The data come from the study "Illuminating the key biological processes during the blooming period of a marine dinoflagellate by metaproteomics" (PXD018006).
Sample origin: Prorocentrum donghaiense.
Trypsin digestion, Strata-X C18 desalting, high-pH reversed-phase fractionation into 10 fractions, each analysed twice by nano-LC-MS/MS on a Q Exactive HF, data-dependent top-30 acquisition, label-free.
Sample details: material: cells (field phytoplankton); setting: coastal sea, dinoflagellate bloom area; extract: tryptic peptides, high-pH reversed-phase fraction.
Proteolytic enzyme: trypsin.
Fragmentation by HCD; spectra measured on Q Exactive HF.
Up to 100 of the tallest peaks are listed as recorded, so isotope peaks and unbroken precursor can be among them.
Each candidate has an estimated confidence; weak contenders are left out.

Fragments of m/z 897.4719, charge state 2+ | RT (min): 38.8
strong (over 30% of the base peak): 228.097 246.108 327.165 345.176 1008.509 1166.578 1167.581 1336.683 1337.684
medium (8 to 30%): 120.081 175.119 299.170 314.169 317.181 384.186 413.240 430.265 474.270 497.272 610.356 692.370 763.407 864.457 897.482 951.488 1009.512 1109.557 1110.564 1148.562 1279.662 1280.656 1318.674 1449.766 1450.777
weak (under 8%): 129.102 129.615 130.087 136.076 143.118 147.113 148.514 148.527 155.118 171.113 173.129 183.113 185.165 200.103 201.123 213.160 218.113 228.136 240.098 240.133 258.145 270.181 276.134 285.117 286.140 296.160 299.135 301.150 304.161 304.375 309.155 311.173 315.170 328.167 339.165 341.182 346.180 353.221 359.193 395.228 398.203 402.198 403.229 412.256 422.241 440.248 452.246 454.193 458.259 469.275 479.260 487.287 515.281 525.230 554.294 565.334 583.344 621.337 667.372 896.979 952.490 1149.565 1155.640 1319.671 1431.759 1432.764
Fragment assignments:
y1: 175.119
y2: 304.161
y3: 403.229
y4: 474.270
y5: 621.337
y6: 692.370
y7: 763.407
y8: 864.457
y9: 951.488
y10: 1008.509
y11: 1109.557
y12: 1166.578
y13: 1279.662
y14: 1336.683
y15: 1449.766
b3: 246.108
b4: 345.176
b5: 458.259
b6: 515.281
y12-H2O: 1148.562
y14-H2O: 1318.674
y15-H2O: 1431.759
b3-H2O: 228.097
b4-H2O: 327.165
b5-H2O: 440.248
b6-H2O: 497.272
b7-H2O: 610.356
b8-H2O: 667.372
a3: 218.113
a4: 317.181
a5: 430.265
a6: 487.287
internal IG-CO: 143.118
internal IG: 171.113
internal TV-CO: 173.129
internal TV-H2O: 183.113
internal VI-CO: 185.165
internal TV: 201.123
internal VI: 213.160
internal GLG: 228.136
internal GTV-H2O: 240.133
internal GTV: 258.145
internal VIG: 270.181
immonium F: 120.081
b4-H2O isotope: 328.167
b4 isotope: 346.180
y9 isotope: 952.490
y10 isotope: 1009.512
y11 isotope: 1110.564
y12-H2O isotope: 1149.565
y12 isotope: 1167.581
y13 isotope: 1280.656
y14-H2O isotope: 1319.671
y14 isotope: 1337.684
y15-H2O isotope: 1432.764
y15 isotope: 1450.777
Candidate sequences:
  SGTVIGLGTGSTAAFAVER (secure)
Calculated mass: 1792.9319 Da; Backbone bonds with an ion: 16 of 18; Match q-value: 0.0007; From protein: ribose-5-phosphate isomerase (PCOR1329_LOCUS10099, A0ABN9QDC0); Neutral mass: 1792.929 Da; Residues whose order the peaks leave open: S1-T3